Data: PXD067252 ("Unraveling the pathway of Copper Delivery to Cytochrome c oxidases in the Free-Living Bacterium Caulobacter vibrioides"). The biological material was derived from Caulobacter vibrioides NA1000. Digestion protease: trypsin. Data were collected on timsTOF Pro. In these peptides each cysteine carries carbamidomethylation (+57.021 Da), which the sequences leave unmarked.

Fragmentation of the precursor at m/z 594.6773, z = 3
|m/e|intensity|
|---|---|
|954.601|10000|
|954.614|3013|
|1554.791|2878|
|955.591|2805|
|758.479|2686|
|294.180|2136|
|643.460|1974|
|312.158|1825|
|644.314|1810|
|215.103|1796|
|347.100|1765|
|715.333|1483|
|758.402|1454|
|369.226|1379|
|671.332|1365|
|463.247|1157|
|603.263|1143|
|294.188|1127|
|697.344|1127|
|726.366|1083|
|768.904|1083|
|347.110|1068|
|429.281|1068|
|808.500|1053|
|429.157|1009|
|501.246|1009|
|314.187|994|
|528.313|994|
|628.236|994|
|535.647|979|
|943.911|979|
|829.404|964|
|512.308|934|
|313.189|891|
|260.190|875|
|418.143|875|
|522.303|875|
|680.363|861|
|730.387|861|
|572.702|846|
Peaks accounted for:
y6: 643.460
y7: 758.479
y8^2+: 429.281
y9: 954.601
y14^3+: 528.313
b7: 715.333
b7-H2O: 697.344
internal PVD: 312.158
internal GCE: 347.100
internal AGCE: 418.143
Ranked matches: {"AAGCELLLPVDVVVAKK": "90%"}
Modified residues: only the fixed ones | Molecular formula: C80H140N20O23S | Monoisotopic mass: 1781.0121 Da | Bonds covered: 6 of 16 | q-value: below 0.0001 | Protein: Phosphoglycerate kinase (pgk, B8H4J9) | Position in protein: 255-271 | Organism: Caulobacter vibrioides